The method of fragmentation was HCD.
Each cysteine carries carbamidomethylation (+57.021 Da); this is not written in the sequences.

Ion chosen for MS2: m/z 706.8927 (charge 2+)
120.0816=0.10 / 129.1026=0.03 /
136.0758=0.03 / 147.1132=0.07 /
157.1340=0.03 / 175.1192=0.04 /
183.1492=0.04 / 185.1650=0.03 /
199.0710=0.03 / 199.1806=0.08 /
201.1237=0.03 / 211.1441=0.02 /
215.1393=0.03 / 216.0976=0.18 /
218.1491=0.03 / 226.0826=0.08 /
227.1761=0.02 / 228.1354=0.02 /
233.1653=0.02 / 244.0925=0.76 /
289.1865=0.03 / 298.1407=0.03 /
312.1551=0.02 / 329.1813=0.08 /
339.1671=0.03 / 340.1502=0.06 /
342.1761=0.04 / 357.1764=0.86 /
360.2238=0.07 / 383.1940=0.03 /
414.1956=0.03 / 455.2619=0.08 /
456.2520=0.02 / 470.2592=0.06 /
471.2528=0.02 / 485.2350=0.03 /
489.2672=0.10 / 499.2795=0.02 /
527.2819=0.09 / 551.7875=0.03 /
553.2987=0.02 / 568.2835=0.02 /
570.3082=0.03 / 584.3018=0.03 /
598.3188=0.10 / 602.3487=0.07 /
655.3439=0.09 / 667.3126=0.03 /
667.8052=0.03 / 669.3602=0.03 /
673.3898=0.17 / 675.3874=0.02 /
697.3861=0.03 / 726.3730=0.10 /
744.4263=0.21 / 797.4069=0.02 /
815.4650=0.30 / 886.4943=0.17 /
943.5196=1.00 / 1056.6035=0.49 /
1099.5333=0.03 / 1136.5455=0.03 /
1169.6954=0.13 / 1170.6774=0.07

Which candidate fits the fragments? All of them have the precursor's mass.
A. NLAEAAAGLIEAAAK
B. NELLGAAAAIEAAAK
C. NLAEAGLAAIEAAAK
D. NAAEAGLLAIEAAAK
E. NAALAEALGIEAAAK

Which one? B, NELLGAAAAIEAAAK. Number of matched b and y ions: 7 for A, 19 for B, 10 for C, 7 for D and 6 for E.

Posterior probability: 0.99
What each peak is: 147.1132 is y(1) | 218.1491 is y(2) | 289.1865 is y(3) | 360.2238 is y(4) | 489.2672 is y(5) | 602.3487 is y(6) | 673.3898 is y(7) | 744.4263 is y(8) | 815.4650 is y(9) | 886.4943 is y(10) | 943.5196 is y(11) | 1056.6035 is y(12) | 1169.6954 is y(13) | 244.0925 is b(2) | 357.1764 is b(3) | 470.2592 is b(4) | 527.2819 is b(5) | 598.3188 is b(6) | 669.3602 is b(7) | 129.1026 is y(1)-H2O | 201.1237 is y(2)-NH3 | 471.2528 is y(5)-H2O | 226.0826 is b(2)-H2O | 339.1671 is b(3)-H2O | 340.1502 is b(3)-NH3 | 216.0976 is a(2) | 329.1813 is a(3) | 199.1806 is internal LL-CO | 227.1761 is internal LL